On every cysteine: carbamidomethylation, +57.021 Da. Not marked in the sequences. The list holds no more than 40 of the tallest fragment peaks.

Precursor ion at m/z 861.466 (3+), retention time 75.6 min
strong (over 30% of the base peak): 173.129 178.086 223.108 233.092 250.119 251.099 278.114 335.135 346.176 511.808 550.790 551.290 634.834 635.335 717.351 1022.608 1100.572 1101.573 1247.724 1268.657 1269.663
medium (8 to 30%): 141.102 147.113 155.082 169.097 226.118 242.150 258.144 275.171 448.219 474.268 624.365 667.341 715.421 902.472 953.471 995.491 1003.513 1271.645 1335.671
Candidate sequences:
1. GAAAAAAGQPGTAPSGVPGAPPLPGMAIVK (tentative, 60%)
2. something unlisted (tentative, 40%)
Fragment ions:
* 147.113 = y1
* 511.808 = y10^2+
* 624.365 = y13^2+
* 715.421 = y7
* 995.491 = b13
* 1022.608 = y10
* 1247.724 = y13
* 1335.671 = b17

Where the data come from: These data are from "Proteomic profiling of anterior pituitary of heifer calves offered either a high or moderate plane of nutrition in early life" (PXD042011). The sample was sourced from Bos taurus. Conditions of this sample: material: anterior pituitary; time: 21 weeks of age. Enzymatic digestion was performed using trypsin. Precursors were fragmented using HCD; instrument: Q Exactive HF.